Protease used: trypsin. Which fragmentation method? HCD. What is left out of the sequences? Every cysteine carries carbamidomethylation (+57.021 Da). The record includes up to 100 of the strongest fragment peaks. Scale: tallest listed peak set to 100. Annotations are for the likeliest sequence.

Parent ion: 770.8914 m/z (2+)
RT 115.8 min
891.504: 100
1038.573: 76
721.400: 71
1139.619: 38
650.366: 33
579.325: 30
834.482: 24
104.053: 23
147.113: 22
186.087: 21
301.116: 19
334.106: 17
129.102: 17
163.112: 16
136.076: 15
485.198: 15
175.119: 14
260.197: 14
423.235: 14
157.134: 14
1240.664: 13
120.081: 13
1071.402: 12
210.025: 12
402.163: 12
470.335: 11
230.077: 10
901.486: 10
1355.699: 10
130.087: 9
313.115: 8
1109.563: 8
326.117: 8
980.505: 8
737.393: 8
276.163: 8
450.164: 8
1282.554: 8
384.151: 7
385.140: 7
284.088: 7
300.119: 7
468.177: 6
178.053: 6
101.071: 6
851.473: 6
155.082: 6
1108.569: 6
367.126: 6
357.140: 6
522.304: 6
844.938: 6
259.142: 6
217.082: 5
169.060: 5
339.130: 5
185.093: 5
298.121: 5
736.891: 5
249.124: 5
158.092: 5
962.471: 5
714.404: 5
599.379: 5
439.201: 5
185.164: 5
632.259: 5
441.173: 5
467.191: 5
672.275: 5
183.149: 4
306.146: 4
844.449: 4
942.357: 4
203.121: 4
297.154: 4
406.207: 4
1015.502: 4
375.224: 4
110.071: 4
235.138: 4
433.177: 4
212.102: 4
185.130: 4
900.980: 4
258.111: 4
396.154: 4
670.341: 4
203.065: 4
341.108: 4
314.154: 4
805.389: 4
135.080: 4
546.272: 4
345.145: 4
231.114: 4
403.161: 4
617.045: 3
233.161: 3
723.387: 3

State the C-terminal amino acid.
Arginine, R.

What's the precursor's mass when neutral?
(m/z − 1.00728) × 2 = 1539.768 Da.

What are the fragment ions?
120.081  imm. F
157.134  int LA-28
158.092  a2
169.060  b2-17
175.119  y1
185.130  int LA
186.087  b2
217.082  int DT
230.077  int ND
231.114  int TF-18
249.124  int TF
259.142  y2-17
276.163  y2
284.088  b3-17
301.116  b3
306.146  int TFG
384.151  b4-18
385.140  b4-17
402.163  b4
406.207  y3-17
423.235  y3
485.198  b5-18
522.304  y4
579.325  y5
650.366  y6
721.400  y7
834.482  y8
891.504  y9
1038.573  y10
1139.619  y11
1240.664  y12
1355.699  y13

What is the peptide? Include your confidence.
ANDTTFGLAAGVFTR
Conf.: 99%

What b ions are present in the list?
b2, b3 and b4.

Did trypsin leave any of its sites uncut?
Count: 0.

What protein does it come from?
4-trimethylaminobutyraldehyde dehydrogenase (ALDH9A1, P49189), residues 412 to 426.